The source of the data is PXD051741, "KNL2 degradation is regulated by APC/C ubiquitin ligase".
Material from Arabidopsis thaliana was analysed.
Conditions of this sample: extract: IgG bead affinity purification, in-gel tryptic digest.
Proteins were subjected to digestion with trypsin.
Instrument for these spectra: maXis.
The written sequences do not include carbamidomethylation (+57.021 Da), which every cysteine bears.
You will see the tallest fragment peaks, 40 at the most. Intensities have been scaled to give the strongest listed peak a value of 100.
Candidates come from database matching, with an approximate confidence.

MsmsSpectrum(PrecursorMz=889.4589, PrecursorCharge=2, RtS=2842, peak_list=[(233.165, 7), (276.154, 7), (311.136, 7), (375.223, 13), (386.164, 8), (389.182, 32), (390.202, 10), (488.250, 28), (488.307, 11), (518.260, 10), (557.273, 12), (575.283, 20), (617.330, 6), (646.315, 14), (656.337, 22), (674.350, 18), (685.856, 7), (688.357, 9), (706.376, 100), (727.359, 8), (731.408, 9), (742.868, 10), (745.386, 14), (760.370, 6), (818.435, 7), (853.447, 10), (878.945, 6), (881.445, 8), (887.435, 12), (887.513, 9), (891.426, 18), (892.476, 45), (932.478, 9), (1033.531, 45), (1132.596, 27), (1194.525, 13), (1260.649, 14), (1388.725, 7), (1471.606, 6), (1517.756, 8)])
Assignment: FIEQQVTNSGWIVEK 0.99
Modifications: none | Monoisotopic mass: 1776.9046 Da | Mass error: -0.8 ppm | Explained intensity: 36% | Bonds covered: 11 of 14 | Stretches of unproven order: F1-I2, G10-W11, E14-K15
Interpreted peaks: y2 +EK (276.154), y3 +V (375.223), y4 +I (488.307), y6 +GW (731.408), y7 +S (818.435), y8 +N (932.478), y9 +T (1033.531), y10 +V (1132.596), y11 +Q (1260.649), y12 +Q (1388.725), y13 +E (1517.756), b3 +FIE (390.202), b4 +Q (518.260), b5 +Q (646.315), b6 +V (745.386), y12-H2O^2+ (685.856), a2 (233.165), EQQ internal (386.164)